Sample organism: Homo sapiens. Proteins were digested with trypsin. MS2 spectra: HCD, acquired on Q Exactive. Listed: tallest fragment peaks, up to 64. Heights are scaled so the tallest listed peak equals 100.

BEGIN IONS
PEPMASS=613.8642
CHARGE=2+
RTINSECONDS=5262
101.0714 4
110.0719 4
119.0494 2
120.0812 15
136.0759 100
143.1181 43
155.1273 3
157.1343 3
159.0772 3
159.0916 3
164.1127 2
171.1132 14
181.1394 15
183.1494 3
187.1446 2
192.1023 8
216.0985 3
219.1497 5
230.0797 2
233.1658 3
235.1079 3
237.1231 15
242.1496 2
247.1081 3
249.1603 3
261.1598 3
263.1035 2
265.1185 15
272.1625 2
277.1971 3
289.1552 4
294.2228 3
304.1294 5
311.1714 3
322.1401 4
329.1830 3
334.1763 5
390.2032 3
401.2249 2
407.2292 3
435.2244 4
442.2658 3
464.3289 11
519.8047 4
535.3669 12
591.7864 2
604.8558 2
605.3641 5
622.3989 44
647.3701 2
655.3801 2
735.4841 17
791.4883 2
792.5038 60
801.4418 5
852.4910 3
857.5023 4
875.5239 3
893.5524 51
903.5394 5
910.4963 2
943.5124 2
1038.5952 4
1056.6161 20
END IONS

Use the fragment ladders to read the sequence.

Precursor m/z 613.8642, charge 2+, neutral mass 1225.714 Da.

y ions in order from the C-terminus, measured from water plus a proton (19.018):
y1 181.1394: +162.1216 = R(+6.02)
y2 294.2228: +113.0834 = L/I
y4 464.3289: +170.1061 = maybe A + V, or G + L/I; order not shown
y5 535.3669: +71.0380 = A
y6 622.3989: +87.0320 = S
y7 735.4841: +113.0852 = L/I
y8 792.5038: +57.0197 = G
y9 893.5524: +101.0486 = T
y10 1056.6161: +163.0637 = Y
Mass difference, last y ion to MH+: 170.11 = maybe A + V, or G + L/I; order not shown

b series, N-terminal end first, starting from the mass of a proton (1.007):
b2 171.1132: +170.1059 = maybe A + V, or G + L/I; order not shown
b3 334.1763: +163.0631 = Y
b4 435.2244: +101.0481 = T

These steps get as far as [gap 170.1059]YTGLSA[gap 170.1061]LR(+6), leaving the gaps open. Mass does not tell L from I, so L stands for either.

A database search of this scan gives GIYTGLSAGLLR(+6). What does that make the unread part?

GI accounts for the 170.1059 gap (calc. 170.106).
GL accounts for the 170.1061 gap (calc. 170.106).
Calculated mass 1225.713 Da; observed 1225.714 Da.

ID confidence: confident
Peak labels:
136.0759: imm(Y)
143.1181: a2
159.0772: int(TG)
164.1127: y1-NH3
171.1132: b2
181.1394: y1
216.0985: int(SAG)
237.1231: int(YT-CO)
242.1496: int(AGL)
247.1081: int(YT-H2O)
265.1185: int(YT)
272.1625: int(TGL)
277.1971: y2-NH3
294.2228: y2
304.1294: int(YTG-H2O)
322.1401: int(YTG)
329.1830: int(GLSA)
334.1763: b3
407.2292: a4
435.2244: b4
464.3289: y4
519.8047: y10-H2O^2+
535.3669: y5
604.8558: precursor-H2O^2+
622.3989: y6
735.4841: y7
792.5038: y8
893.5524: y9
1056.6161: y10